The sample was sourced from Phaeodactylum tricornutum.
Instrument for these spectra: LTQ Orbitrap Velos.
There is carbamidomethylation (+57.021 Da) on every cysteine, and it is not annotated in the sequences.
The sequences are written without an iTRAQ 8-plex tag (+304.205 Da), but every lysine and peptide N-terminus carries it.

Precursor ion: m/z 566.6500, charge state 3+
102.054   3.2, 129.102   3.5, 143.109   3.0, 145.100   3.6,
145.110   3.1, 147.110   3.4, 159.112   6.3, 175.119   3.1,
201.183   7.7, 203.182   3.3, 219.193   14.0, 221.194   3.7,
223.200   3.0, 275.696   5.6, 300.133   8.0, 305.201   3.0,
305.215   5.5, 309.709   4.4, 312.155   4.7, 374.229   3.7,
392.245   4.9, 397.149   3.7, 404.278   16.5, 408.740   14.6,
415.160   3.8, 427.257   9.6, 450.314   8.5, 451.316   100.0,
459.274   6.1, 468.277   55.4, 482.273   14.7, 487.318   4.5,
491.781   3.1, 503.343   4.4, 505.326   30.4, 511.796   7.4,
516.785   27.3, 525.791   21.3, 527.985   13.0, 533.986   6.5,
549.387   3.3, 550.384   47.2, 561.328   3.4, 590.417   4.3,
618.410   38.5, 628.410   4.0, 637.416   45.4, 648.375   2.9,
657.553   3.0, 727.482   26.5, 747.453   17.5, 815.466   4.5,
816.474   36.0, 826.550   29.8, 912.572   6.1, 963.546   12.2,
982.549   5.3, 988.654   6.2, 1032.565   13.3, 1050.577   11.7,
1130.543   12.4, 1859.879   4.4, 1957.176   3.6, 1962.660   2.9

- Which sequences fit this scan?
  SLLES[Phospho]FSVK
Estimated probability: 99%
Other contenders: nothing close

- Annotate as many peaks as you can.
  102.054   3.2 [immonium E], 129.102   3.5 [none], 143.109   3.0 [none], 145.100   3.6 [none],
145.110   3.1 [none], 147.110   3.4 [none], 159.112   6.3 [none], 175.119   3.1 [none],
201.183   7.7 [none], 203.182   3.3 [none], 219.193   14.0 [none], 221.194   3.7 [none],
223.200   3.0 [none], 275.696   5.6 [y2^2+], 300.133   8.0 [none], 305.201   3.0 [none],
305.215   5.5 [intact tag], 309.709   4.4 [none], 312.155   4.7 [none], 374.229   3.7 [none],
392.245   4.9 [b1], 397.149   3.7 [none], 404.278   16.5 [none], 408.740   14.6 [none],
415.160   3.8 [none], 427.257   9.6 [y5-98^2+], 450.314   8.5 [none], 451.316   100.0 [y1],
459.274   6.1 [none], 468.277   55.4 [none], 482.273   14.7 [none], 487.318   4.5 [b2-18],
491.781   3.1 [y6-98^2+], 503.343   4.4 [none], 505.326   30.4 [b2], 511.796   7.4 [none],
516.785   27.3 [none], 525.791   21.3 [none], 527.985   13.0 [none], 533.986   6.5 [p-98^3+],
549.387   3.3 [none], 550.384   47.2 [y2], 561.328   3.4 [none], 590.417   4.3 [a3],
618.410   38.5 [b3], 628.410   4.0 [none], 637.416   45.4 [y3], 648.375   2.9 [none],
657.553   3.0 [none], 727.482   26.5 [none], 747.453   17.5 [b4], 815.466   4.5 [none],
816.474   36.0 [b5-98], 826.550   29.8 [none], 912.572   6.1 [none], 963.546   12.2 [b6-98],
982.549   5.3 [y6-98], 988.654   6.2 [none], 1032.565   13.3 [none], 1050.577   11.7 [b7-98],
1130.543   12.4 [b7-18], 1859.879   4.4 [none], 1957.176   3.6 [none], 1962.660   2.9 [none]

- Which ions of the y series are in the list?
  y1, y2 and y3.